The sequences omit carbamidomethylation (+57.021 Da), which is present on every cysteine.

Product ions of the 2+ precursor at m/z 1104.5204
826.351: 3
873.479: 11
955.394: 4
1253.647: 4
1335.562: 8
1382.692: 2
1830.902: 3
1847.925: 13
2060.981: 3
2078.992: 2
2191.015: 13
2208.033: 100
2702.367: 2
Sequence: CAEPPRDEPPADGALKRAEE
Certainty: probable, 90%
Could also be: none found
PTMs: only the fixed ones
Molecular formula: C91H146N28O34S
Calculated mass: 2207.0277 Da
Precursor error: -0.7 ppm
Share of listed intensity explained: 90%
Cleavages seen: 5 of 19
Observed mass: 2207.026 Da
Ions assigned: y8 = 873.479 | y12 = 1253.647 | y13 +E = 1382.692 | y17 = 1847.925 | b7 = 826.351 | b8 +E = 955.394 | b12 = 1335.562 | b19 = 2060.981 | y17-NH3 = 1830.902 | parent = 2208.033

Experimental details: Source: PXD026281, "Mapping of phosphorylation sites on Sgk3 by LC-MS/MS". Biological source: Homo sapiens. Conditions of this sample: strain: HEK 293T cells (expression host); material: purified recombinant Sgk3 protein; extract: GluC digest. Protein cleavage by Glu-C. Recorded on Q Exactive. Note that fragments of known charge are reported as if singly charged.